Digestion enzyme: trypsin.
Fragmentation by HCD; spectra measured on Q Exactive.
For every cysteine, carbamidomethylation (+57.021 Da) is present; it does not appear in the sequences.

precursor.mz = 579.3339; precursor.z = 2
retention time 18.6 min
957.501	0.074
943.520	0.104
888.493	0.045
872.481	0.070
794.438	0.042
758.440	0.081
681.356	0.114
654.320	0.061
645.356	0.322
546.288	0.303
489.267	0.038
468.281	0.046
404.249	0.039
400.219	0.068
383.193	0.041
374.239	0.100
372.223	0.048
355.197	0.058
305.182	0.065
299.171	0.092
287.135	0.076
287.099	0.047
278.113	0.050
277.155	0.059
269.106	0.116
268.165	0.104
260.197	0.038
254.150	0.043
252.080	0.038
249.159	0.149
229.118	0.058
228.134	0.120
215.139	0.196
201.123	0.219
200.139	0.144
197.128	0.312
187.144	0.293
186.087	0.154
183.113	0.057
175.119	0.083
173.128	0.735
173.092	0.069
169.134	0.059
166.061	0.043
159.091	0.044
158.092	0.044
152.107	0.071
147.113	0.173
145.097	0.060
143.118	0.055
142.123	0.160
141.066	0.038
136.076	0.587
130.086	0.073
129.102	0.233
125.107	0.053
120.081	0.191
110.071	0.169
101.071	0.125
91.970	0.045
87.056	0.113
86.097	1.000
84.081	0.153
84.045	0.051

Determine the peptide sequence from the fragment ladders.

From precursor m/z 579.3339 and charge 2+, the neutral mass comes to 1156.653 Da.

y ions in order from the C-terminus, measured from water plus a proton (19.018):
y1 147.113: +128.095 = K
y2 260.197: +113.084 = L/I
y3 374.239: +114.042 = N
y4 489.267: +115.028 = D
y5 546.288: +57.021 = G
y6 645.356: +99.068 = V
y7 758.440: +113.084 = L/I
y8 872.481: +114.041 = N
y9 943.520: +71.039 = A
Difference between MH+ and the last y ion: 214.14 = perhaps L/I + T (order unknown)

b fragments, read from the N-terminus, starting with one proton (1.007):
b2 215.139: +214.132 = perhaps L/I + T (order unknown)
b4 400.219: +185.080 = perhaps A + N, or G + Q (order unknown)

That gives <gap 214.132>ANLVGDNLK; these steps do not settle the rest. Each L may be isoleucine.

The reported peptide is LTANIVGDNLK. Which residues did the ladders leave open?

214.132 Da is LT, whose residues add up to 214.132.
Calculated mass 1156.645 Da; observed 1156.653 Da.

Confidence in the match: secure, 99%
Matched peaks: 147.11 (y1 +K) | 260.20 (y2 +L) | 374.24 (y3 +N) | 489.27 (y4 +D) | 546.29 (y5 +G) | 645.36 (y6 +V) | 758.44 (y7 +I) | 872.48 (y8 +N) | 943.52 (y9 +A) | 215.14 (b2 +LT) | 400.22 (b4 +AN) | 129.10 (y1-H2O) | 130.09 (y1-NH3) | 197.13 (b2-H2O) | 268.17 (b3-H2O) | 383.19 (b4-NH3) | 187.14 (a2) | 372.22 (a4) | 287.10 (internal-GDN) | 287.14 (internal-TAN) | 299.17 (internal-ANI) | 84.08 (imm K-NH3) | 86.10 (imm L/I) | 87.06 (imm N)